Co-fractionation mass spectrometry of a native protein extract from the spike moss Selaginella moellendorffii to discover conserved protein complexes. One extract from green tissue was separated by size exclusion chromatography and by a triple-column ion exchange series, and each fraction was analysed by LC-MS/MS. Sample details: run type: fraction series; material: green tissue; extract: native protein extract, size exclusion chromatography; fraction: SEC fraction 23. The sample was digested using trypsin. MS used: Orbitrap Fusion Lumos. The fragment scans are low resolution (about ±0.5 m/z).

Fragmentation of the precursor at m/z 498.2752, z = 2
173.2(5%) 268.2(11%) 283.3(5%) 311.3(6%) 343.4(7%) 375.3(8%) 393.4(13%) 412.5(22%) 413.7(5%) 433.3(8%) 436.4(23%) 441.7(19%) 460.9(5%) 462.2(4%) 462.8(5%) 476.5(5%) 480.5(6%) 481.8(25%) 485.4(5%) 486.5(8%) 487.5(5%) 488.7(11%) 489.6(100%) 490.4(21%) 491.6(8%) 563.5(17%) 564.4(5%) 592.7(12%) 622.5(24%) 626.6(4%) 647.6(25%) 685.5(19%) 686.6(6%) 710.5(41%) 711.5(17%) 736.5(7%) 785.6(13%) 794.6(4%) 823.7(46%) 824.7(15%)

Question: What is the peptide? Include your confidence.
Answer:
1) ATLFTDLSK, probability 0.99

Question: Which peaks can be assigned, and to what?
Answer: 173.2 -> b2, 268.2 -> b3-H2O, 412.5 -> y7^2+, 433.3 -> b4, 462.8 -> y8^2+, 489.6 -> prec-H2O^2+, 563.5 -> y5, 564.4 -> y5 iso1, 710.5 -> y6, 711.5 -> y6 iso1, 823.7 -> y7, 824.7 -> y7 iso1

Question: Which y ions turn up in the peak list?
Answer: y5, y6, y7 and y8.

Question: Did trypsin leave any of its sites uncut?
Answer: Zero missed sites.